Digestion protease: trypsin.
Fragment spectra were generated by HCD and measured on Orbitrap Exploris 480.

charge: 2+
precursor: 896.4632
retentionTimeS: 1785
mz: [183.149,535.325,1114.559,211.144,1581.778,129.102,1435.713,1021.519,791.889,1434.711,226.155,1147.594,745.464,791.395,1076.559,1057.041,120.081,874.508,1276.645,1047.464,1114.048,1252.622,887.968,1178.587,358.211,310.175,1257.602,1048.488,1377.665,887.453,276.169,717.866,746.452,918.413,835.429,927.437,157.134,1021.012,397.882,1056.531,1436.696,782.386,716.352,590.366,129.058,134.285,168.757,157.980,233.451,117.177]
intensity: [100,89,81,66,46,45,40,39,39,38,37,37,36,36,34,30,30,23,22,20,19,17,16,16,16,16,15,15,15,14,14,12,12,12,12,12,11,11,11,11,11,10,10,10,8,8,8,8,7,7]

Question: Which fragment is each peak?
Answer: y2 310.175, y4 535.325, y6 745.464, y7 874.508, y9 1076.559, y10 1147.594, y11 1276.645, y12 1377.665, y13 1434.711, y13++ 717.866, y14 1581.778, y14++ 791.395, b2 211.144, b3 358.211, b7 716.352, b9 918.413, b10 1047.464, b12 1257.602, y1-H2O 129.102, y14-H2O++ 782.386, a2 183.149, precursor-H2O++ 887.453, internal PK 226.155, F immonium 120.081, y13 isotope 1435.713

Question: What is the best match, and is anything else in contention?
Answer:
1. PIFGTEASDEPLPKYK, secure, 99%

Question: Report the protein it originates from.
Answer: Glutamate decarboxylase (CPZ25_017700, A0A4P9CDW7), residues 18 to 33.